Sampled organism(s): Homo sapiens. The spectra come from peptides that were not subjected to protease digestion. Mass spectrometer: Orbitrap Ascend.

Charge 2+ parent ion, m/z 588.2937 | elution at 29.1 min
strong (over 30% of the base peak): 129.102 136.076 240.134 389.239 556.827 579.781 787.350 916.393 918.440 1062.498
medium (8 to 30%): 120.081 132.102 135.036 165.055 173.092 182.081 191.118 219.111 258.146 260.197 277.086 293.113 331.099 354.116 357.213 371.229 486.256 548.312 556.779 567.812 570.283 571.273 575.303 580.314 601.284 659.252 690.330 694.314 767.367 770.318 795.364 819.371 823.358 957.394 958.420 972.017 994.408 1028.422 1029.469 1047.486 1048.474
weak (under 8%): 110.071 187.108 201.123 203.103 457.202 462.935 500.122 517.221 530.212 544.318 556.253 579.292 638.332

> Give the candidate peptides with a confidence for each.
1. KEVEDADEKL - very high, 99%

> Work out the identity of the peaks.
| m/z | ion |
|---|---|
| 132.102 | y1 |
| 240.134 | b2-H2O |
| 258.146 | b2 |
| 260.197 | y2 |
| 357.213 | b3 |
| 371.229 | y3-H2O |
| 389.239 | y3 |
| 486.256 | b4 |
| 575.303 | y5 |
| 579.292 | precursor-H2O^2 |
| 579.781 | precursor-NH3^2 |
| 601.284 | b5 |
| 690.330 | y6 |
| 770.318 | b7-NH3 |
| 787.350 | b7 |
| 819.371 | y7 |
| 916.393 | b8 |
| 918.440 | y8 |
| 1029.469 | y9-H2O |
| 1047.486 | y9 |

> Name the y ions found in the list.
y1, y2, y3, y5, y6, y7, y8 and y9.

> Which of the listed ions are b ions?
b2, b3, b4, b5, b7 and b8.